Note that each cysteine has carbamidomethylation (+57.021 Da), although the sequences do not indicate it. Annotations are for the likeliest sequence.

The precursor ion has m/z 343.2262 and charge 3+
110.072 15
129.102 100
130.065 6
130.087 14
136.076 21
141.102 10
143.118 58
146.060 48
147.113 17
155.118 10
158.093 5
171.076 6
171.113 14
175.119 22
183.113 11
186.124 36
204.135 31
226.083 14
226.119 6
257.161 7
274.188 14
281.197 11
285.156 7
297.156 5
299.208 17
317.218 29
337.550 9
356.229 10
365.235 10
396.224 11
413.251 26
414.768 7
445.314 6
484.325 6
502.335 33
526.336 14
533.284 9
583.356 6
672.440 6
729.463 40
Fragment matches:
ion	m/z
y1 +K	147.113
y2 +G	204.135
y3 +L	317.218
y4 +K	445.314
y5 +G	502.335
y7 +GL	672.440
y8 +G	729.463
y8++	365.235
y9++ +V	414.768
b3 +KAV	299.208
b4 +G	356.229
b5 +G	413.251
b6 +L	526.336
b7 +G	583.356
y1-H2O	129.102
y1-NH3	130.087
y2-H2O	186.124
b2-NH3	183.113
b3-H2O	281.197
b3-H2O++	141.102
b5-NH3	396.224
precursor-NH3+++	337.550
internal-AV-CO	143.118
internal-AV	171.113
internal-AVGG	285.156
First choice: KAVGGLGKLGK [high, 99%]
Elemental formula: C46H86N14O12; Theoretical neutral mass: 1026.6550 Da; Bond coverage: 9 of 10; Observed mass: 1026.657 Da; Residues the ladder does not order: K1-A2

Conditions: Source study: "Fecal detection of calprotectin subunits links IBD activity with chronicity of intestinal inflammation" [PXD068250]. The sample originates from Homo sapiens. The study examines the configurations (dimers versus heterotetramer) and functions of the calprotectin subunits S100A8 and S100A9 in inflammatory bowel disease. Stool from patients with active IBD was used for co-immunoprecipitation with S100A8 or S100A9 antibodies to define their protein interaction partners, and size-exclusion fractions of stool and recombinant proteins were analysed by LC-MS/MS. The digestion used trypsin. Instrument: Orbitrap Eclipse; fragmentation: HCD.